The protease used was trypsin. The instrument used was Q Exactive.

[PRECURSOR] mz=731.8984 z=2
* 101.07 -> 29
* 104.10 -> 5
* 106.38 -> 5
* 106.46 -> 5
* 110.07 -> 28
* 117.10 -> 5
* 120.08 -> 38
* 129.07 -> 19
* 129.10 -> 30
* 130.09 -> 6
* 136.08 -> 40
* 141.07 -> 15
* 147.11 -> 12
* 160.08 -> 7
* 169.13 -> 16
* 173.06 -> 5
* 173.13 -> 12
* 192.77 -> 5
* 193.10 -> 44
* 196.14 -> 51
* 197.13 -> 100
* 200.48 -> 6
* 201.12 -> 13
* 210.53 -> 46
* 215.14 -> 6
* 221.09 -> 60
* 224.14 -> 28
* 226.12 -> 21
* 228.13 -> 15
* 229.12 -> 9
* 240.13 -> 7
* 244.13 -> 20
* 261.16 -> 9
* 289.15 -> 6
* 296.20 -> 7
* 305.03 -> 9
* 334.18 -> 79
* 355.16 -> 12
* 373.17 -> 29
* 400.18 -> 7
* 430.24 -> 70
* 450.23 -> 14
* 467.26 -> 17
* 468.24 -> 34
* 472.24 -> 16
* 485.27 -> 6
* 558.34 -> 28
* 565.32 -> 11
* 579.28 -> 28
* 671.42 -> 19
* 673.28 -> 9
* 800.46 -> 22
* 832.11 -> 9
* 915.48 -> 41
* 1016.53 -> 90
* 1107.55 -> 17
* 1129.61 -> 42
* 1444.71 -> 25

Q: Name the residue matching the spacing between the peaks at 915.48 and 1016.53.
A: gap=101.05; residue=threonine (T); residue mass=101.05

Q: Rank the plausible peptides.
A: GYILTDELKPASR, confident

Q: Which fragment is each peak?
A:
ion	m/z
y4	430.24
y5	558.34
y6	671.42
y7	800.46
y8	915.48
y9	1016.53
y10	1129.61
y10++	565.32
b2	221.09
b3	334.18
a2	193.10
internal LT-H2O	197.13
internal LT	215.14
imm(Y)	136.08

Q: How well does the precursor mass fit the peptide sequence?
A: Computed m/z 731.8986, giving -0.3 ppm error.

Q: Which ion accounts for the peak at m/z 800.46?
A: Peak at m/z 800.46, assigned y7: the last 7 residues (ELKPASR), charge 1+.